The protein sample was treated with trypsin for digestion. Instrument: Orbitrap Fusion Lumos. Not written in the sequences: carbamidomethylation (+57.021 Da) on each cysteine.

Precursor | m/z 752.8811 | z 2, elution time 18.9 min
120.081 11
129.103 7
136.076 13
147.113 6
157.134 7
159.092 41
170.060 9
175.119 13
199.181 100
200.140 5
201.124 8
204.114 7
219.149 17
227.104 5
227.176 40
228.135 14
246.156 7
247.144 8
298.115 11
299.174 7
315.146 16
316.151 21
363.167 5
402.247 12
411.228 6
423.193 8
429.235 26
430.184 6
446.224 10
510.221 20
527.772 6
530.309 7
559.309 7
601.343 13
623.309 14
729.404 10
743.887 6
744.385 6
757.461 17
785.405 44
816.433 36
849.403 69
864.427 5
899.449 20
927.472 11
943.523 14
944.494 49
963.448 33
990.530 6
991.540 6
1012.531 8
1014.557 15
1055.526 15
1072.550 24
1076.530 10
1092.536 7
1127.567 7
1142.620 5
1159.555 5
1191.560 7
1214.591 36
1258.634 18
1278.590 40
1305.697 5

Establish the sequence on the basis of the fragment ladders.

Precursor (2+) at m/z 752.8811: neutral mass 1503.748 Da.

Beginning at water plus a proton (19.018), read the y ions from the C-terminus:
y1 147.113: +128.095 = K
y3 423.193: +276.080 = a gap that may be E + M(+15.99) (this step gives no order)
y4 510.221: +87.028 = S
y5 623.309: +113.088 = L/I
y7 849.403: +226.094 = a gap that may be E + P (this step gives no order)
y8 963.448: +114.045 = N
y9 1076.530: +113.082 = L/I
y10 1191.560: +115.030 = D
y11 1278.590: +87.030 = S
Subtracting the last y ion from MH+: 226.16 = tentatively L/I + L/I

Starting from a proton (1.007), the b series reads from the N-terminus:
b2 227.176: +226.169 = tentatively L/I + L/I
b4 429.235: +202.059 = a gap that may be A + M, or D + S (this step gives no order)

Combined: {226.169}SDLN{226.094}LS{276.080}K. These steps give only the mass of each gap. Each L may be isoleucine.

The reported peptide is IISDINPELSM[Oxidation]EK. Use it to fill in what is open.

226.169 = II (calculated 226.168)
226.094 = PE (calculated 226.095)
276.080 = M[Oxidation]E (calculated 276.078)
Total: 1503.749 Da calculated, 1503.748 Da from the precursor.

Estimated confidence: 0.99
Peaks accounted for: {"129.103": "y1-H2O", "147.113": "y1", "199.181": "a2", "227.176": "b2", "316.151": "internal ISD", "411.228": "b4-H2O", "423.193": "y3", "429.235": "b4", "446.224": "y4-CH4SO", "510.221": "y4", "559.309": "y5-CH4SO", "623.309": "y5", "785.405": "y7-CH4SO", "849.403": "y7", "899.449": "y8-CH4SO", "963.448": "y8", "1012.531": "y9-CH4SO", "1076.530": "y9", "1127.567": "y10-CH4SO", "1191.560": "y10", "1214.591": "y11-CH4SO", "1278.590": "y11"}